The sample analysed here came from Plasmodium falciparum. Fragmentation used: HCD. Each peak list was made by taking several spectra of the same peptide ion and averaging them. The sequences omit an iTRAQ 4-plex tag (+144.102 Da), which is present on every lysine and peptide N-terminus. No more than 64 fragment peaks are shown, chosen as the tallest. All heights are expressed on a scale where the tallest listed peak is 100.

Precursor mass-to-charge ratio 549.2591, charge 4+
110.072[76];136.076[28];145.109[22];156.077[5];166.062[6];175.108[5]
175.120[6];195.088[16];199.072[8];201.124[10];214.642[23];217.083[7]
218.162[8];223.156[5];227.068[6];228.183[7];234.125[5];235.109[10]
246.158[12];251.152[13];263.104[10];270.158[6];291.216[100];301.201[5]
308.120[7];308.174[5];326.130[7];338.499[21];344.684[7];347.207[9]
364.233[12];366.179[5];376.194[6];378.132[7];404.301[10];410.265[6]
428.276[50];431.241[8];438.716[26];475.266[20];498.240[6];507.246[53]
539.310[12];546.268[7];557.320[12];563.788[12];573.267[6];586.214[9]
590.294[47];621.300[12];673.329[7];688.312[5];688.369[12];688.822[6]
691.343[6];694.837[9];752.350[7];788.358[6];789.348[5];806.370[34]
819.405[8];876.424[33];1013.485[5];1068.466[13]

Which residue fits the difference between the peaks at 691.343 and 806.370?
Here the gap is 115.027, a match for aspartate (D) with its residue mass of 115.027.

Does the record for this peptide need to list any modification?
Negative.

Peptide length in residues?
Residue count: 16.

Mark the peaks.
y1 +K = 291.216; y2 +H = 428.276; y2(2+) = 214.642; y3 +E = 557.320; y4(2+) +M = 344.684; y5 +M = 819.405; y6 +G = 876.424; y6(2+) = 438.716; y7 +H = 1013.485; y7(2+) = 507.246; y7(3+) = 338.499; y8(2+) +L = 563.788; y8(3+) = 376.194; y9(2+) +D = 621.300; y10(2+) +F = 694.837; y11(2+) +D = 752.350; b1 +T = 246.158; b2 +T = 347.207; b3 +Q = 475.266; b4 +D = 590.294; b5 +T = 691.343; b6 +D = 806.370; b8 +FD = 1068.466; y2-H2O = 410.265; y3-H2O = 539.310; y3-H2O(2+) = 270.158; y7-H2O(2+) = 498.240; b4-NH3 = 573.267; b5-H2O = 673.329; b6-H2O = 788.358; b6-NH3 = 789.348; a1 = 218.162; int HG = 195.088; int DT-H2O = 199.072; int DT = 217.083; int LH-CO = 223.156; int DF-CO = 235.109; int LH = 251.152; int DF = 263.104; int LHG = 308.174; int HGM = 326.130; int DLH = 366.179; int DFD = 378.132; imm. H = 110.072; tag ion = 145.109

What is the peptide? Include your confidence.
- TTQDTDFDLHGMMEHK (0.99)

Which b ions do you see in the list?
b1, b2, b3, b4, b5, b6 and b8.

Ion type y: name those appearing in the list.
y1, y2, y3, y4, y5, y6, y7, y8, y9, y10 and y11.